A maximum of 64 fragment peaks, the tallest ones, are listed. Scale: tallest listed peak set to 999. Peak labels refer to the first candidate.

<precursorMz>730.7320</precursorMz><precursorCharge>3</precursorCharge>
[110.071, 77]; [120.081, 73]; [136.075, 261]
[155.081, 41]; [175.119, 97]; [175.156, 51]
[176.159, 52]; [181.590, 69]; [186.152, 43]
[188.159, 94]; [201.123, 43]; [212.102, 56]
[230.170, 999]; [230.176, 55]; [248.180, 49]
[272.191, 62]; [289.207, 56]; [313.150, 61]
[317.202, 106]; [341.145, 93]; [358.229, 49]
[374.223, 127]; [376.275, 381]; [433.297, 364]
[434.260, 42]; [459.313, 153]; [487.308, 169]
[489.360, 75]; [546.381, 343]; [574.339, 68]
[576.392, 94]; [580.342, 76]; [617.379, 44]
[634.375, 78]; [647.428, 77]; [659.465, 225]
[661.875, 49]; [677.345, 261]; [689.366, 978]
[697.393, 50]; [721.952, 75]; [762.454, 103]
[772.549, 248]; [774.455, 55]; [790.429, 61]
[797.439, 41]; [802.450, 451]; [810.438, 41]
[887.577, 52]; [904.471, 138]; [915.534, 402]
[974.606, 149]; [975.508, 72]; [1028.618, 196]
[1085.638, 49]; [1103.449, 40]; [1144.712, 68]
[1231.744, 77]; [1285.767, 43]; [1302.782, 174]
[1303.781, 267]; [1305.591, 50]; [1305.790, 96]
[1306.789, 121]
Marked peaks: imm F = 120.08, intact tag = 230.17, b1 = 358.23, y1 = 376.28, y2 = 489.36, y3 = 576.39, y4 = 647.43, b4 = 677.35, y5 = 762.45, b5 = 790.43, b6 = 904.47, b7 = 975.51
Best hit: [TMT6plex]-QGFDLNAPGGEIDASLK[TMT6plex] - 99%
Formula: C91[13C]8H158N22[15N]2O31 | Share of listed intensity explained: 26% | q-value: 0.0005 | Order not shown by the fragments: G2-D4, P8-I12
Further peaks fit a co-eluting peptide: [TMT6plex]-SGLSDIILGK[TMT6plex] [z=2] - b2 = 374.22, y2 = 433.30, b3 = 487.31, y3 = 546.38, b4 = 574.34, y4 = 659.47, b5 = 689.37, y5 = 772.55, b6 = 802.45, y6 = 887.58, b7 = 915.53, y7 = 974.61, b8 = 1028.62, b9 = 1085.64, y9 = 1144.71

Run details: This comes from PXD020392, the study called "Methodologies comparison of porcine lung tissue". Source species: Sus scrofa domesticus. Experimental condition: material: lung tissue; tmt mix: control and hydrogen sulfide inhalation lung samples; fraction: fraction 4. Proteins were cut into peptides with trypsin. Acquisition: HCD on Orbitrap Fusion Lumos.